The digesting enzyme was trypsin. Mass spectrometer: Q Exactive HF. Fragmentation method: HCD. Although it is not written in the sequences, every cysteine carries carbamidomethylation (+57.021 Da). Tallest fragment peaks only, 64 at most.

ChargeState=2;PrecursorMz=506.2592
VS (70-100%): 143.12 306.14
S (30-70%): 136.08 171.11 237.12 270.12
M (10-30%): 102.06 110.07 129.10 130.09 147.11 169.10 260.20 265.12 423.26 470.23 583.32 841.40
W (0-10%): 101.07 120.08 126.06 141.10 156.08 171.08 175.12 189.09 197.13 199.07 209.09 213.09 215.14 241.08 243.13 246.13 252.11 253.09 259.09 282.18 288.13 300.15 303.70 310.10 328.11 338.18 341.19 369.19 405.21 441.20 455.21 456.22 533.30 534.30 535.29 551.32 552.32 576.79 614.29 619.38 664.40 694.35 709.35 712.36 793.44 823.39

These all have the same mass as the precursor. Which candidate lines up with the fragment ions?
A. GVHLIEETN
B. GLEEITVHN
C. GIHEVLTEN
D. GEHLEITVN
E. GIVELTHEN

B, namely GLEEITVHN.

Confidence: 0.99
Assignments: 143.12 = a2+; 270.12 = y2+; 171.11 = b2+; 102.06 = immonium E; 470.23 = y4+; 110.07 = immonium H; 583.32 = y5+; 841.40 = y7+; 369.19 = y3+; 712.36 = y6+; 338.18 = int(TVH); 300.15 = b3+; 694.35 = y6-H2O+; 252.11 = y2-H2O+; 823.39 = y7-H2O+; 253.09 = y2-NH3+